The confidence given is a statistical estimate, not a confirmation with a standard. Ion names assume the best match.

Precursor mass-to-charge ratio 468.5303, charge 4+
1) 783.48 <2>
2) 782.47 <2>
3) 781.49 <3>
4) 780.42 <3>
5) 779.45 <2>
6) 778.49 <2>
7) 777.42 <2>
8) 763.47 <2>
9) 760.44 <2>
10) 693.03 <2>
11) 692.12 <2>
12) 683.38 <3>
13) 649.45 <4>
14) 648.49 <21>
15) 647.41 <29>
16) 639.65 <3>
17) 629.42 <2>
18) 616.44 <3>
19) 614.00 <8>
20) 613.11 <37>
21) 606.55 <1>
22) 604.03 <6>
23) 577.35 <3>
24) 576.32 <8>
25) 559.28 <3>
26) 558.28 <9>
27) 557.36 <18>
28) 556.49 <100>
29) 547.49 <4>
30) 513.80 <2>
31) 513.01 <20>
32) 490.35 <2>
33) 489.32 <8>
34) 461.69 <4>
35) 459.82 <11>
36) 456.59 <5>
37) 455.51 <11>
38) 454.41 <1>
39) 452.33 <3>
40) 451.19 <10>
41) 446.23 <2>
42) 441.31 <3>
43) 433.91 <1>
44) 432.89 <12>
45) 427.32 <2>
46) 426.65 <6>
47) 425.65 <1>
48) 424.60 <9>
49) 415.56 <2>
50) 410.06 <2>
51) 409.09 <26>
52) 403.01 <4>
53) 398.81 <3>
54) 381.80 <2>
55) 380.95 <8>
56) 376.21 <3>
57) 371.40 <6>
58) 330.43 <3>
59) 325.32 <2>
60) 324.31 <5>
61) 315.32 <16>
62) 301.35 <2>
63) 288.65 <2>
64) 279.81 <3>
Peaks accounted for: {"451.19": "y1 +K(tmtpro)", "455.51": "y5^2", "513.01": "y6^2 +D", "556.49": "y7^2 +S", "613.11": "y8^2 +L", "409.09": "y8^3", "432.89": "y9^3 +A", "376.21": "b1 +(tmtpro)-A", "489.32": "b2 +L", "576.32": "b3 +S", "647.41": "b4 +A", "424.60": "b6^2 +LS", "452.33": "y1 13C", "490.35": "b2 13C", "577.35": "b3 13C"}
Best match: (tmtpro)-ALSALSDLHAHK(tmtpro)
Certainty: confident
Theoretical neutral mass: 1870.0922 Da
Error: -0.0 ppm
Cleavages seen: 8 of 11
Protein's organism: Homo sapiens
Cleavage: one end was not made by the enzyme

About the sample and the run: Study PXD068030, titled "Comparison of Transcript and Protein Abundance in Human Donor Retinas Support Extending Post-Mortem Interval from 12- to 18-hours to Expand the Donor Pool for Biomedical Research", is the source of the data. The sample was prepared from Homo sapiens. The sample: material: retina (macular punch inferior to fovea); mixed in multiplex: post-mortem interval 12 h and 18 h, 7 donors; fraction: high pH fraction 32% acetonitrile. Proteins were digested with trypsin. Mass spectrometer Orbitrap Eclipse, fragmentation CID. Expect fragment mass errors of up to 0.5 m/z.